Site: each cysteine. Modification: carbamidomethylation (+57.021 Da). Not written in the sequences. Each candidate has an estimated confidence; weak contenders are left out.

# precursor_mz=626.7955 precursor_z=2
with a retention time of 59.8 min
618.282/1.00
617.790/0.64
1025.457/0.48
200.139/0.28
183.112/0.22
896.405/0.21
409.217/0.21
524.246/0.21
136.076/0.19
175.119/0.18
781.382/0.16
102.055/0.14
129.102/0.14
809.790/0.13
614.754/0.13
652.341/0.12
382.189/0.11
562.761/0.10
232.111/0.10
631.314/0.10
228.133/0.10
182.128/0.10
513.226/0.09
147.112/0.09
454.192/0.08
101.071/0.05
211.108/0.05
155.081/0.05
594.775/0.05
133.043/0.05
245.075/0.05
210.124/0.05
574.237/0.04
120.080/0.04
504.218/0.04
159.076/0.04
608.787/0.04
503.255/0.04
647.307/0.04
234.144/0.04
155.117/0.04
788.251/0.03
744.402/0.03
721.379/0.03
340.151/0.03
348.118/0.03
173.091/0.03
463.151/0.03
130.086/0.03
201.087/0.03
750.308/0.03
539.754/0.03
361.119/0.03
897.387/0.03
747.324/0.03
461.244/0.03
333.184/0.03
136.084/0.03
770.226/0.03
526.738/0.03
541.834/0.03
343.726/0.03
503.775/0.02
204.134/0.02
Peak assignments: 618.282 -> parent-NH3 2+, 617.790 -> parent-H2O 2+, 1025.457 -> y8, 200.139 -> a2, 896.405 -> y7, 409.217 -> y3, 524.246 -> y4, 175.119 -> y1, 781.382 -> y6, 102.055 -> E immonium, 652.341 -> y5, 382.189 -> y6-H2O 2+, 562.761 -> y9 2+, 228.133 -> b2, 513.226 -> y8 2+, 454.192 -> b4-H2O, 101.071 -> a1, 211.108 -> b2-NH3, 245.075 -> int ED, 210.124 -> b2-H2O, 120.080 -> F immonium, 504.218 -> y8-H2O 2+, 340.151 -> b3-NH3
Ranking:
#1 QVEDEKN(deam)SFR (high, 99%)
Calculated monoisotopic mass: 1251.5731 Da | Mass error: +2.6 ppm | Explained intensity: 66% | Backbone bonds with an ion: 8 of 9 | Neutral mass: 1251.576 Da | Order not fixed by the main ion series: S8-F9
Likely interfering peptide: AECM(ox)LQQAER, charge 2, m/z 626.27; its peaks: 201.087 -> b2, 361.119 -> b3, 503.255 -> y4, 631.314 -> y5, 744.402 -> y6

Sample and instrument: In terms of species, the sample is from Homo sapiens. Conditions of this sample: fraction: 10. Protein digestion was performed with trypsin. Fragmentation type: HCD.